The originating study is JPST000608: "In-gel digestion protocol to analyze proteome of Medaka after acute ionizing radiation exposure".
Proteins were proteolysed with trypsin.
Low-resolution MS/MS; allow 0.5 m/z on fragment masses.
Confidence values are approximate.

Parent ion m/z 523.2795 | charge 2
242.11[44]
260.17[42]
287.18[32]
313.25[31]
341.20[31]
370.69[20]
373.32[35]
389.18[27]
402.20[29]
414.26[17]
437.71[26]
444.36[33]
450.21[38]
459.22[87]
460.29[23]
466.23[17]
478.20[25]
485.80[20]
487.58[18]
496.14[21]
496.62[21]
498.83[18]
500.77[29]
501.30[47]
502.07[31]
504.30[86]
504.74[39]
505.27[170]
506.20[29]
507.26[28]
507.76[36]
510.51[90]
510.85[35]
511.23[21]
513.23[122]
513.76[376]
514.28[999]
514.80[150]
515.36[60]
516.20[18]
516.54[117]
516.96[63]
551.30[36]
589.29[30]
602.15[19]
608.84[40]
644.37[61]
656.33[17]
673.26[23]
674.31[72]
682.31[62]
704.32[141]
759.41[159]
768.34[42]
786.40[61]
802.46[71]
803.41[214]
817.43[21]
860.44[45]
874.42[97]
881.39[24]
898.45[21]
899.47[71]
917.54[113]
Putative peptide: GAGTDEAAIIK
Posterior probability: 99%
Runners-up: nothing close
PTMs: none
Chemical formula: C44H76N12O17
Share of listed intensity explained: 41%
Bond coverage: 7 of 10
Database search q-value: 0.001
Order not fixed by the main ion series: G1-A2, E6-A7, I10-K11
Fragment matches: y2 (260.17) | b4 (287.18) | y3 (373.32) | b5 (402.20) | y4 (444.36) | y9++ (459.22) | b6-H2O (513.23) | prec-H2O++ (514.28) | b7 (602.15) | y6 (644.37) | b8 (673.26) | y7 (759.41) | b9-H2O (768.34) | b9 (786.40) | y8 (860.44) | b10-H2O (881.39) | y9 (917.54)